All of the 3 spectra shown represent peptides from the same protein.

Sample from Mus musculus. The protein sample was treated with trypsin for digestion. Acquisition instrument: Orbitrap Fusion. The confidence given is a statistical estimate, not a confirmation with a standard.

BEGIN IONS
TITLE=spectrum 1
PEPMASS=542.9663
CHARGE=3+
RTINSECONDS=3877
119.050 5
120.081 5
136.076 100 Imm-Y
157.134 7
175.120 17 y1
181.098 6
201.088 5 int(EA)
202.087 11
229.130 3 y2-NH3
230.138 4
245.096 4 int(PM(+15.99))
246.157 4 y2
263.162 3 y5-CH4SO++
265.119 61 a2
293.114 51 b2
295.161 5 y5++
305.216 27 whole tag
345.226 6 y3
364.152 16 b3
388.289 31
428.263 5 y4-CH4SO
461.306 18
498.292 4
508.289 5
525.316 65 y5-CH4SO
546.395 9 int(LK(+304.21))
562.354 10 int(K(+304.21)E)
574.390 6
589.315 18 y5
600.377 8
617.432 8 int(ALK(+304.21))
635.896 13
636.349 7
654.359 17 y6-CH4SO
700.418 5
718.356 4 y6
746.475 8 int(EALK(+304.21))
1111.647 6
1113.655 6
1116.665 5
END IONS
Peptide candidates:
- YEALK(+304.21)EPM(+15.99)VAR: 0.99

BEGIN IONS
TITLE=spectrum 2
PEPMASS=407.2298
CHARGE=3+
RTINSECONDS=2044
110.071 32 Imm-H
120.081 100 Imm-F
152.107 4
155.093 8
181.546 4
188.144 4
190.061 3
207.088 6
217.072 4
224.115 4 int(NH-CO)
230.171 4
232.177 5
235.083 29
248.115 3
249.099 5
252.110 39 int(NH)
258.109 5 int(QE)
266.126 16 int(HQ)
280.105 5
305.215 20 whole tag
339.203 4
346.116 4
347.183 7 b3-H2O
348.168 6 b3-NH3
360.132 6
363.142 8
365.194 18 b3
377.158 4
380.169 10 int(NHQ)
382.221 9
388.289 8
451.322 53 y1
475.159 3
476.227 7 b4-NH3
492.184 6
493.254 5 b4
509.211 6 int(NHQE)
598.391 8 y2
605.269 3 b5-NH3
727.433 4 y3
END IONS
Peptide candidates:
- LNHQEFK(+304.21): 0.95

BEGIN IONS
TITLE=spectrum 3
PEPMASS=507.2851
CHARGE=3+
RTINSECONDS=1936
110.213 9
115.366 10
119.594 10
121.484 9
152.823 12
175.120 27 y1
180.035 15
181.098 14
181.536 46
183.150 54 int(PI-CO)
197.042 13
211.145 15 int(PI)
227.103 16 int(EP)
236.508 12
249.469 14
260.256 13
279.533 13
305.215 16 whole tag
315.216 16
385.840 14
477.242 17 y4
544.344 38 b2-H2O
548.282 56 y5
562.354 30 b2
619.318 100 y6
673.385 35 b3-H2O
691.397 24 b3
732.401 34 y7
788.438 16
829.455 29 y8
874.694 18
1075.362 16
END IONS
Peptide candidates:
- EK(+304.21)EPIAASTNR: 0.99

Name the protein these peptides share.
Spectrin alpha chain, non-erythrocytic 1 (Sptan1, P16546).